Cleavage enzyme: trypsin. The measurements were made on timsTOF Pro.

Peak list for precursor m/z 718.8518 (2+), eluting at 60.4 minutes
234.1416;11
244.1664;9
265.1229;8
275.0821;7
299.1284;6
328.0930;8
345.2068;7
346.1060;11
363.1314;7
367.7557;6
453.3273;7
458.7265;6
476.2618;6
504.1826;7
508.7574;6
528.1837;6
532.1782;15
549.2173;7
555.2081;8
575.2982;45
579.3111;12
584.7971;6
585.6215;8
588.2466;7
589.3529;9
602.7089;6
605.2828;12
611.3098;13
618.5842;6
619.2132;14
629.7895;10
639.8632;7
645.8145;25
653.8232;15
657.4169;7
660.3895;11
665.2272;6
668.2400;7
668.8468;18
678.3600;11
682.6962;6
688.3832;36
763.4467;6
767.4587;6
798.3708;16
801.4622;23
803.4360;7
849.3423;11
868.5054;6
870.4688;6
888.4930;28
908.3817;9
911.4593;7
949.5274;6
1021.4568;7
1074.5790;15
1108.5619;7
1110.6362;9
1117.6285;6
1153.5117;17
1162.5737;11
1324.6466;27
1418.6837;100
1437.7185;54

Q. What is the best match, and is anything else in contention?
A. QSM[Oxidation]WSLLTETPK, probability 0.99

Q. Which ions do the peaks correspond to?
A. y2 = 244.1664; y3 = 345.2068; b3-NH3 = 346.1060; b3 = 363.1314; b4-NH3 = 532.1782; b4 = 549.2173; y5 = 575.2982; y10-CH4SO++ = 579.3111; y10++ = 611.3098; b5-NH3 = 619.2132; y11-H2O++ = 645.8145; y6 = 688.3832; y7 = 801.4622; y8 = 888.4930; y9 = 1074.5790

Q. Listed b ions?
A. b3 and b4.

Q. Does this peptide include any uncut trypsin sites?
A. None.

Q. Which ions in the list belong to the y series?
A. y2, y3, y5, y6, y7, y8, y9 and y10.